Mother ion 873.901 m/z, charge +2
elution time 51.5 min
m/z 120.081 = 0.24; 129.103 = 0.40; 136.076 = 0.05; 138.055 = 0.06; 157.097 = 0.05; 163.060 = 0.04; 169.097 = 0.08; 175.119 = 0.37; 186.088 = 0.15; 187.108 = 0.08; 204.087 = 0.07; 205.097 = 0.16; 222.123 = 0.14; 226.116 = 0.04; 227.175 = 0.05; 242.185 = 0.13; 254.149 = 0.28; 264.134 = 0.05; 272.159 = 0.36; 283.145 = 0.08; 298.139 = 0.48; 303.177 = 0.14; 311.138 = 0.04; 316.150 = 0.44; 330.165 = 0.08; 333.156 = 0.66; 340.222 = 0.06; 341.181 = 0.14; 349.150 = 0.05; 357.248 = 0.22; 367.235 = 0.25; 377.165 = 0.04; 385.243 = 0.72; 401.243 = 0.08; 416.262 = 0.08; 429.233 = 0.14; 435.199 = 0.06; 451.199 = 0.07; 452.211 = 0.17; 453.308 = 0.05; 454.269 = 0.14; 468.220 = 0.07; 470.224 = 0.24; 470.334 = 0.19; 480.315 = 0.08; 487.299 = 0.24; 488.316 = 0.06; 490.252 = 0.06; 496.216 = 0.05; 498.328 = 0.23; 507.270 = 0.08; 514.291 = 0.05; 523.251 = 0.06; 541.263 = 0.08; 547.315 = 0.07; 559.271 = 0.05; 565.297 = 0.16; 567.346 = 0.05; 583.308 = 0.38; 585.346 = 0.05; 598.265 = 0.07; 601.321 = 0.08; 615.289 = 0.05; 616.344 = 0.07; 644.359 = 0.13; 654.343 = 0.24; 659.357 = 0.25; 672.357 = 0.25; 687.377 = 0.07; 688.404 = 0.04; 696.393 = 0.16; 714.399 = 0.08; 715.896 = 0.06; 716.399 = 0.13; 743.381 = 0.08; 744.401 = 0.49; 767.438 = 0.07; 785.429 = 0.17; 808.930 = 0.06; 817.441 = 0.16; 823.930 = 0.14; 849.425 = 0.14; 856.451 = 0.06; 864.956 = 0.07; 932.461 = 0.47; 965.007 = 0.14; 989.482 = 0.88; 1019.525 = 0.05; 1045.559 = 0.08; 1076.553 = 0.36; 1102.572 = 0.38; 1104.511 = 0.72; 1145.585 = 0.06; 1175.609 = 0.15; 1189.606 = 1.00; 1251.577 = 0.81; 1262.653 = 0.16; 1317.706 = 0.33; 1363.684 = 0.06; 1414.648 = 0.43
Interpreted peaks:
175.119	y1 +R
303.177	y2 +Q
416.262	y3 +L
487.299	y4 +A
616.344	y5 +E
687.377	y6 +A
744.401	y7 +G
932.461	y9 +GM
989.482	y10 +G
1104.511	y11 +D
1251.577	y12 +F
1414.648	y13 +Y
205.097	b2 +FG
333.156	b3 +Q
496.216	b4 +Y
468.220	a4
349.150	int GQY
120.081	F immonium
136.076	Y immonium
Candidate peptides: {"FGQYFDGGMGAEALQR": "99%"}
Modified residues: none
Formula: C77H111N21O24S
Explained intensity: 33%
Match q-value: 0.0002
Precursor neutral mass: 1745.787 Da

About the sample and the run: Source organism: Frankia alni. Conditions of this sample: strain: ACN14a. The proteins were cleaved with trypsin. Acquired on Q Exactive HF.